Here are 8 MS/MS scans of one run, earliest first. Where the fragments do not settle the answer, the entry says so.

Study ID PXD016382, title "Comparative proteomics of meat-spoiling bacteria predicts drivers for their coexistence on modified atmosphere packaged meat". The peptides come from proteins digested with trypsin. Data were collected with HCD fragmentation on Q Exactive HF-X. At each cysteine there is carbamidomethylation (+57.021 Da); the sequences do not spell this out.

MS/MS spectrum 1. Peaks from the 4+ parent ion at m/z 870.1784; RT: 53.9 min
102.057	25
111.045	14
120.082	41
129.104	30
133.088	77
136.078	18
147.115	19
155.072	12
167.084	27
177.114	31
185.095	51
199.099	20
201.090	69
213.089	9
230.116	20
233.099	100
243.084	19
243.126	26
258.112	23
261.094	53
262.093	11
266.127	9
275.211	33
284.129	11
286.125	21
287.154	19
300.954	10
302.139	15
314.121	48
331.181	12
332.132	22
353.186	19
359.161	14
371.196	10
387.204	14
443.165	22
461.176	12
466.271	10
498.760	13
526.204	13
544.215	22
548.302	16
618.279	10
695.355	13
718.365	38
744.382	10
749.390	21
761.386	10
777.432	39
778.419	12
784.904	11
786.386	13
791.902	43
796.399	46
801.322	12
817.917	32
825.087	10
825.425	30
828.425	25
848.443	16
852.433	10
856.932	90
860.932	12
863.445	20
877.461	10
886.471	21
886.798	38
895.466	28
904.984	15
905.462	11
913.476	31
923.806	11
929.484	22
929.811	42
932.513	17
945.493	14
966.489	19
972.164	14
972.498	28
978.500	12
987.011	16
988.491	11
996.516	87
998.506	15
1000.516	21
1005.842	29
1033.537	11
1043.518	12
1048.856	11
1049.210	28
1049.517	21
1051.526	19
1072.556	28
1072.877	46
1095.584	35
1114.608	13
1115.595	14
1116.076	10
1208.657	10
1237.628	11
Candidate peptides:
- EMAETQEALNEKEFIGSASSDLVTVTM(ox)TGDKK picked at isotope +2	60%
- EMAETQEALN(deam)EKEFIGSASSDLVTVTM(ox)TGDKK picked at isotope +1	40%
Protein: Nucleoid-associated protein RAK27_12075 (RAK27_12075, A0AAW9K6Q2) | Protein's organism: Carnobacterium maltaromaticum
Peak annotations for the first candidate: [(102.057, "a1"), (120.082, "F immonium"), (129.104, "y1-H2O"), (147.115, "y1"), (201.090, "internal-AE"), (230.116, "internal-TQ"), (233.099, "a2"), (243.084, "b2-H2O"), (258.112, "internal-QE"), (261.094, "b2"), (275.211, "y2"), (284.129, "internal-AET-H2O"), (302.139, "internal-AET"), (314.121, "b3-H2O"), (332.132, "b3"), (359.161, "internal-ETQ"), (443.165, "b4-H2O"), (461.176, "b4"), (498.760, "y9^2"), (544.215, "b5-H2O"), (695.355, "y6"), (749.390, "y14^2"), (784.904, "y15^2"), (796.399, "y7"), (801.322, "b7-H2O"), (825.087, "y23^3"), (825.425, "y23^3+i"), (828.425, "y16^2"), (856.932, "y17^2"), (877.461, "y8-H2O"), (895.466, "y8"), (913.476, "y18^2"), (929.484, "y26^3"), (929.811, "y26^3+i"), (932.513, "y9-CH4SO"), (972.164, "y27^3"), (972.498, "y27^3+i"), (978.500, "y9-H2O"), (987.011, "y19^2"), (996.516, "y9"), (1005.842, "y28^3"), (1048.856, "y29^3"), (1051.526, "y20^2"), (1095.584, "y10")]

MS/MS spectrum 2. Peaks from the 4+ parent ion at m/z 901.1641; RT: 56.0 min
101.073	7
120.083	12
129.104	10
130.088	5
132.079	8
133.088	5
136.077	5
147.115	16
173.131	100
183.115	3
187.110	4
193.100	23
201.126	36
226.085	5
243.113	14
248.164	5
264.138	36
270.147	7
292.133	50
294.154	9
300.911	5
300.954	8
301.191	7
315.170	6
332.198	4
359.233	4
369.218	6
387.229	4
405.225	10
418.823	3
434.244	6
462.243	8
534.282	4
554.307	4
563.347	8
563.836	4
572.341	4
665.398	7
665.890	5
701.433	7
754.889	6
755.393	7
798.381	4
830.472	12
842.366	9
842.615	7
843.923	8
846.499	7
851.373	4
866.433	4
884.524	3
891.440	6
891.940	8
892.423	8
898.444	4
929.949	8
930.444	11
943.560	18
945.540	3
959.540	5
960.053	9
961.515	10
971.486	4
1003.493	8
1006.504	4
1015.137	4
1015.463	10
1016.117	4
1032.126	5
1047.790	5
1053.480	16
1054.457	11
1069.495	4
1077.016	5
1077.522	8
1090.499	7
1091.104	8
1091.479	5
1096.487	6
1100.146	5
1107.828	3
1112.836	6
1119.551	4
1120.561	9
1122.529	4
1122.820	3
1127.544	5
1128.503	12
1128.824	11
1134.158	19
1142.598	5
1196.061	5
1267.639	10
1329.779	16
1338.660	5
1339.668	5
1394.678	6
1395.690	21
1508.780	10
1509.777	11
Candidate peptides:
- TVNQDDNEMYHTFFGDTAGRPGTEFTVFEM(ox)K picked at isotope +1	85%
Protein: VOC family protein (RAK27_09740, A0AAW9JZM9) | Protein's organism: Carnobacterium maltaromaticum
Peak annotations: [(101.073, "Q immonium"), (120.083, "F immonium"), (129.104, "y1-H2O"), (130.088, "y1-NH3"), (136.077, "Y immonium"), (147.115, "y1"), (173.131, "a2"), (183.115, "b2-H2O"), (201.126, "b2"), (294.154, "y2"), (315.170, "b3"), (843.923, "y15^2"), (929.949, "y17^2"), (930.444, "y17^2+i"), (971.486, "y18-CH4SO^2"), (1003.493, "y18^2"), (1077.016, "y19^2"), (1077.522, "y19^2+i"), (1127.544, "y20^2")]

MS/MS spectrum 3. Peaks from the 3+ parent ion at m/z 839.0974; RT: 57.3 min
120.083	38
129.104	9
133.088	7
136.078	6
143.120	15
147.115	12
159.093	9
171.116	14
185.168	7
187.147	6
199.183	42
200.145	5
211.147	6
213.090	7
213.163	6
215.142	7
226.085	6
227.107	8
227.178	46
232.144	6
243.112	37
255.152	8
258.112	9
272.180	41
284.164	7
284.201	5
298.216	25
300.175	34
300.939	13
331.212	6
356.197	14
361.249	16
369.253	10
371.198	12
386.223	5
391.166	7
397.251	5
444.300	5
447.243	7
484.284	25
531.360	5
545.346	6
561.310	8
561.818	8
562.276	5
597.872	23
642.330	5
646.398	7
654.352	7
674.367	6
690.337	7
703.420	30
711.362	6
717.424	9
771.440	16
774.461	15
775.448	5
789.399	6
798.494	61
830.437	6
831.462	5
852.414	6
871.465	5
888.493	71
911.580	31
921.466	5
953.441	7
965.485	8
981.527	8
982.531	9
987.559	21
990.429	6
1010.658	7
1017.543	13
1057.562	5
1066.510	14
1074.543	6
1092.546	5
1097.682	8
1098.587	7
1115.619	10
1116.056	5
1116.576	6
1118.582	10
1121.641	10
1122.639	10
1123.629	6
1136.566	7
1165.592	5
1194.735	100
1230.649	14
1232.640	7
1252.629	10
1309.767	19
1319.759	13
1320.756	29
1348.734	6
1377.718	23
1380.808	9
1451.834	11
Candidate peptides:
- AVITSLENLGNFNTENAGTTIVRG plus an aluminium ion in place of three protons (+23.958 Da), site not determined	90%
Protein: Carbamate kinase (arcC, A0AAW9JQ06) | Protein's organism: Carnobacterium maltaromaticum
Peak annotations: [(120.083, "F immonium"), (143.120, "a2"), (171.116, "b2"), (232.144, "y2"), (243.112, "internal-NAG"), (284.201, "b3"), (331.212, "y3"), (444.300, "y4"), (545.346, "y5"), (646.398, "y6"), (703.420, "y7"), (774.461, "y8"), (852.414, "b8"), (871.465, "y9-NH3"), (888.493, "y9"), (965.485, "b9"), (1017.543, "y10"), (1118.582, "y11"), (1136.566, "b11"), (1232.640, "y12")]

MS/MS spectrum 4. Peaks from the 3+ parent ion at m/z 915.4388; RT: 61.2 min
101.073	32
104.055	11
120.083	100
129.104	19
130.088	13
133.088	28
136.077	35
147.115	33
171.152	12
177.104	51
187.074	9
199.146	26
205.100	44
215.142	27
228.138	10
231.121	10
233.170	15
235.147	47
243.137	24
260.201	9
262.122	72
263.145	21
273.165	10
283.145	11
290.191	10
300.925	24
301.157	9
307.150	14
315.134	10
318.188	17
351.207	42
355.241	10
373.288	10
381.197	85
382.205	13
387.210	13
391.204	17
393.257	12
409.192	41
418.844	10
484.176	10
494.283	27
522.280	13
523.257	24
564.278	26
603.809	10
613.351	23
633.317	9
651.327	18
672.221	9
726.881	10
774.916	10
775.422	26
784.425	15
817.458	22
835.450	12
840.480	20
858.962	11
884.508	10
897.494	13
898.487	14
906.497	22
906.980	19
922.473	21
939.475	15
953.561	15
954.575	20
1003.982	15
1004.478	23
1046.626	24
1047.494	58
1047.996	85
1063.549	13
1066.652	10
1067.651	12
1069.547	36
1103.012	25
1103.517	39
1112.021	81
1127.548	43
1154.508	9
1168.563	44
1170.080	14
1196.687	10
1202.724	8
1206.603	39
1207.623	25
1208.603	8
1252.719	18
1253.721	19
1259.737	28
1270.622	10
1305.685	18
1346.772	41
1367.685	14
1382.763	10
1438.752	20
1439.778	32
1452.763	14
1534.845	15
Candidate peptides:
- GFGFIESED(-h2o)GGDVFVHFSAIQGDGFK	35%
- GFGFIESEDGGD(-h2o)VFVHFSAIQGDGFK	35%
- GFGFIESE(-h2o)DGGDVFVHFSAIQGDGFK	15%
Protein: Cold-shock protein (RAK27_02485, A0AAW9JXU8) | Protein's organism: Carnobacterium maltaromaticum
Peak annotations for the first candidate: [(101.073, "Q immonium"), (120.083, "F immonium"), (129.104, "y1-H2O"), (130.088, "y1-NH3"), (147.115, "y1"), (177.104, "a2"), (205.100, "b2"), (262.122, "b3"), (318.188, "internal-GFI"), (351.207, "y3"), (381.197, "a4"), (409.192, "b4"), (494.283, "a5"), (522.280, "b5"), (523.257, "y5"), (603.809, "y11^2"), (633.317, "b6-H2O"), (651.327, "b6"), (726.881, "y13^2"), (835.450, "y8"), (922.473, "y9"), (1003.982, "y19^2"), (1004.478, "y19^2+i"), (1047.494, "b20^2"), (1047.996, "b20^2+i"), (1069.547, "y10"), (1103.012, "b21-NH3^2"), (1103.517, "y21-NH3^2"), (1112.021, "y21^2"), (1168.563, "y22^2"), (1206.603, "y11"), (1270.622, "y24^2"), (1305.685, "y12"), (1452.763, "y13")]

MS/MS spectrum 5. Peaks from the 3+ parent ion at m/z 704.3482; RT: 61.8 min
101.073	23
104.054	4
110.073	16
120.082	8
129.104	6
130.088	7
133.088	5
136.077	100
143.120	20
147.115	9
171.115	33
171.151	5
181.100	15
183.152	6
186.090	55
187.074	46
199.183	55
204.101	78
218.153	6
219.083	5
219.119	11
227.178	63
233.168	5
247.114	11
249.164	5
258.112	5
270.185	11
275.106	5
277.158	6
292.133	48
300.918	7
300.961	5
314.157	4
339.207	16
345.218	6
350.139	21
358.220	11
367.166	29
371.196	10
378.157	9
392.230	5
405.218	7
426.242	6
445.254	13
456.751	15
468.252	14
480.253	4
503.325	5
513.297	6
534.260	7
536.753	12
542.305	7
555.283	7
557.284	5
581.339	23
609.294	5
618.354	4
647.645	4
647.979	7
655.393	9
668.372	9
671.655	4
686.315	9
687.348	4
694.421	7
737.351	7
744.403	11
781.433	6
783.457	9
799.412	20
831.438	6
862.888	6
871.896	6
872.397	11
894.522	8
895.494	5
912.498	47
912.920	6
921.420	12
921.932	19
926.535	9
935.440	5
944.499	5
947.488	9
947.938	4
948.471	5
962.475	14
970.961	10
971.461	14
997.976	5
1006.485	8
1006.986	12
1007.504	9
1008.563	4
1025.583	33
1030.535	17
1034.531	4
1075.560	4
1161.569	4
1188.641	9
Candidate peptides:
- VAVVEENDVQQMIDTLAAK, carrying a calcium ion in place of two protons (+37.947 Da) at an undetermined site	40%
Peak annotations: [(101.073, "Q immonium"), (104.054, "M immonium"), (129.104, "y1-H2O"), (130.088, "y1-NH3"), (143.120, "a2"), (147.115, "y1"), (171.115, "b2"), (218.153, "y2"), (270.185, "b3"), (503.325, "y5"), (618.354, "y6"), (647.645, "y17^3"), (647.979, "y17^3+i"), (862.888, "y15-H2O^2"), (871.896, "y15^2"), (872.397, "y15^2+i"), (912.920, "y16-NH3^2"), (921.420, "y16^2"), (970.961, "y17^2"), (971.461, "y17^2+i"), (997.976, "y18-NH3^2"), (1006.485, "y18^2"), (1006.986, "y18^2+i")]

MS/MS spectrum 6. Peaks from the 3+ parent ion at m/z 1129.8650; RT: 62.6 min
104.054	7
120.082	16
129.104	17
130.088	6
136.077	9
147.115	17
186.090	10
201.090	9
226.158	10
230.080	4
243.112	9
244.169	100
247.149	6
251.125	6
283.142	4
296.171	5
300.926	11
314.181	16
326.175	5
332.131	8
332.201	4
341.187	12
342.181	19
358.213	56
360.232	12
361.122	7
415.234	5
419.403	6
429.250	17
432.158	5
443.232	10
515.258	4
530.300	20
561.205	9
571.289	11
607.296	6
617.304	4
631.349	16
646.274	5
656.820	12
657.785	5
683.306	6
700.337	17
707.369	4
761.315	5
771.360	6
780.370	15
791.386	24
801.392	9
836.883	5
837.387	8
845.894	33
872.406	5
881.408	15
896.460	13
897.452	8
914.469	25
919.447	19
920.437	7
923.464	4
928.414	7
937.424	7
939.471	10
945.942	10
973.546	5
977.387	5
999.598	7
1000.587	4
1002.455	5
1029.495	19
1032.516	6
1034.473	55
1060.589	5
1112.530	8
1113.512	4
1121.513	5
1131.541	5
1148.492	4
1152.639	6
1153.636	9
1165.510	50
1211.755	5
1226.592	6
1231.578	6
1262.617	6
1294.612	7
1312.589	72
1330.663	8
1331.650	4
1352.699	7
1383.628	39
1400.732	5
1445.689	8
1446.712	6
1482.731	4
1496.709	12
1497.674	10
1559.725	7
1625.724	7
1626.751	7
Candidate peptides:
- GQGVTQETLDTTVDNMAELAFMDQCTTANPK picked at isotope +1	99%
Protein: Aldehyde-alcohol dehydrogenase (adhE, A0AAW9JXB7) | Protein's organism: Carnobacterium maltaromaticum
Peak annotations: [(104.054, "M immonium"), (120.082, "F immonium"), (129.104, "y1-H2O"), (130.088, "y1-NH3"), (147.115, "y1"), (186.090, "b2"), (201.090, "internal-AE"), (226.158, "y2-H2O"), (230.080, "internal-DN"), (243.112, "b3"), (244.169, "y2"), (283.142, "internal-ANP"), (332.131, "internal-MAE"), (332.201, "internal-LAF"), (341.187, "y3-NH3"), (342.181, "b4"), (358.213, "y3"), (361.122, "internal-DNM"), (415.234, "a5"), (429.250, "y4"), (432.158, "internal-DNMA"), (443.232, "b5"), (530.300, "y5"), (571.289, "b6"), (631.349, "y6"), (683.306, "b7-NH3"), (700.337, "b7"), (791.386, "y7"), (801.392, "b8"), (896.460, "b9-H2O"), (897.452, "b9-NH3"), (914.469, "b9"), (919.447, "y8"), (1029.495, "b10"), (1034.473, "y9"), (1112.530, "b11-H2O"), (1113.512, "b11-NH3"), (1148.492, "y10-NH3"), (1165.510, "y10"), (1231.578, "b12"), (1312.589, "y11"), (1330.663, "b13"), (1383.628, "y12"), (1445.689, "b14"), (1496.709, "y13"), (1559.725, "b15")]

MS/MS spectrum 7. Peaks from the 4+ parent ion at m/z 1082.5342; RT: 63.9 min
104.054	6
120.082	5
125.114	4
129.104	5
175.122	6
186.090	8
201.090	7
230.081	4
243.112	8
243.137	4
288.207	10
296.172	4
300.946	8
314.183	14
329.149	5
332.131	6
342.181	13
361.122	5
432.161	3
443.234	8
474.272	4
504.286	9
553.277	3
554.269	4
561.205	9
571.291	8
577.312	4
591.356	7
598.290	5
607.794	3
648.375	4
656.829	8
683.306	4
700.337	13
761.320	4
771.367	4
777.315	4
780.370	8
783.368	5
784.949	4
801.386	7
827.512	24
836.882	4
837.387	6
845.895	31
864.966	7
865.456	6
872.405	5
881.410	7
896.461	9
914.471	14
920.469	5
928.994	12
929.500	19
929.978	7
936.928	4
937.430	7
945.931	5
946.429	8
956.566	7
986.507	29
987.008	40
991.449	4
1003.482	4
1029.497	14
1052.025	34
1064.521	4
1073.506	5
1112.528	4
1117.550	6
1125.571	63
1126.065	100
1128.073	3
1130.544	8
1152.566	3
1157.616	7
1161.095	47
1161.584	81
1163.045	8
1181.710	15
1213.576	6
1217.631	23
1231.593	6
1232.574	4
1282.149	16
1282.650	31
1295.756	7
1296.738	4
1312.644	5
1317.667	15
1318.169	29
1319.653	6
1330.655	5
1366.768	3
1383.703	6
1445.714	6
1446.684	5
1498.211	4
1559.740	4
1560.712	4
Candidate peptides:
- GQGVTQETLDTTVDNMAELAFMDQCTTANPKEPLISELR picked at isotope +3	99%
Protein: Aldehyde-alcohol dehydrogenase (adhE, A0AAW9JXB7) | Protein's organism: Carnobacterium maltaromaticum
Peak annotations: [(104.054, "M immonium"), (120.082, "F immonium"), (175.122, "y1"), (186.090, "b2"), (243.112, "b3"), (288.207, "y2"), (329.149, "internal-VDN"), (332.131, "internal-MAE"), (342.181, "b4"), (361.122, "internal-DNM"), (432.161, "internal-DNMA"), (443.234, "b5"), (504.286, "y4"), (553.277, "b6-H2O"), (554.269, "b6-NH3"), (571.291, "b6"), (591.356, "y10^2"), (648.375, "y11^2"), (683.306, "b7-NH3"), (700.337, "b7"), (783.368, "b8-H2O"), (784.949, "y14^2"), (801.386, "b8"), (827.512, "y7"), (864.966, "y15^2"), (896.461, "b9-H2O"), (914.471, "b9"), (920.469, "y16-NH3^2"), (928.994, "y16^2"), (929.500, "y16^2+i"), (956.566, "y8"), (986.507, "y17^2"), (987.008, "y17^2+i"), (1029.497, "b10"), (1052.025, "y18^2"), (1112.528, "b11-H2O"), (1125.571, "y19^2"), (1126.065, "y19^2+i"), (1130.544, "b11"), (1152.566, "y20-NH3^2"), (1161.095, "y20^2"), (1181.710, "y10"), (1213.576, "b12-H2O"), (1217.631, "y21^2"), (1231.593, "b12"), (1282.149, "y22^2"), (1282.650, "y22^2+i"), (1295.756, "y11"), (1312.644, "b13-H2O"), (1317.667, "y23^2"), (1318.169, "y23^2+i"), (1330.655, "b13"), (1366.768, "y12"), (1445.714, "b14"), (1559.740, "b15")]

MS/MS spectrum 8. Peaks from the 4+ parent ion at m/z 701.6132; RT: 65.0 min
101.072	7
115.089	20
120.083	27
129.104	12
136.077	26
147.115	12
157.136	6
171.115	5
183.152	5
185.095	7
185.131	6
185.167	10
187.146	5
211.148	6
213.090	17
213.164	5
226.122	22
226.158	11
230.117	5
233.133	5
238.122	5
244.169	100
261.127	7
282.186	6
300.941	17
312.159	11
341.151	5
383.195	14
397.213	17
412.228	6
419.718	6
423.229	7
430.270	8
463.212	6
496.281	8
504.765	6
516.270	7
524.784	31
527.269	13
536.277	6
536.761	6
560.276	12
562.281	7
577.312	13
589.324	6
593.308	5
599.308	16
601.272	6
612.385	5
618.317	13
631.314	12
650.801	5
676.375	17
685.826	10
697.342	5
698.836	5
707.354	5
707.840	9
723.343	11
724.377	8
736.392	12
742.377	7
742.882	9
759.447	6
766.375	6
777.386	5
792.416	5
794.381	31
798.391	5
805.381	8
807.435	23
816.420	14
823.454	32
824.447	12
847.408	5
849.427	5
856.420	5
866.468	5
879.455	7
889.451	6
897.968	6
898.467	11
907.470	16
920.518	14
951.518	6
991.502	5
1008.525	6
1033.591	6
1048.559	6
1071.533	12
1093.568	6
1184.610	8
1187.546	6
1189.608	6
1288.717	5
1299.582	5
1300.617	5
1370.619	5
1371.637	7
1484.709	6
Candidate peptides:
- YPLADYALTPDVAIIDPQFVM(ox)SVPK and an aluminium ion in place of three protons (+23.958 Da), position not fixed by the fragments	90%
Protein: Aldehyde-alcohol dehydrogenase (adhE, A0AAW9JXB7) | Protein's organism: Carnobacterium maltaromaticum
Peak annotations: [(101.072, "Q immonium"), (120.083, "F immonium"), (129.104, "y1-H2O"), (136.077, "Y immonium"), (147.115, "y1"), (157.136, "internal-LA-CO"), (171.115, "internal-VA"), (183.152, "internal-PL-CO"), (185.095, "internal-PD-CO"), (185.131, "internal-LA"), (211.148, "internal-PL"), (213.090, "internal-PD"), (226.122, "internal-PQ"), (226.158, "y2-H2O"), (233.133, "a2"), (244.169, "y2"), (261.127, "b2"), (282.186, "internal-PLA"), (312.159, "internal-PDV"), (383.195, "internal-PDVA"), (397.213, "internal-PLAD"), (412.228, "y7^2"), (430.270, "y4"), (496.281, "internal-PDVAI"), (516.270, "y9-NH3^2"), (524.784, "y9^2"), (560.276, "b5"), (577.312, "y5"), (631.314, "internal-PLADYA"), (676.375, "y6"), (697.342, "precursor-NH3^4"), (707.354, "y12^2"), (723.343, "b6"), (742.882, "y13^2"), (759.447, "y7-CH4SO"), (792.416, "y14^2"), (794.381, "b7"), (823.454, "y7"), (889.451, "b8-H2O"), (898.467, "y16^2"), (907.470, "b8"), (951.518, "y8"), (1008.525, "b9"), (1048.559, "y9"), (1187.546, "y10"), (1300.617, "y11")]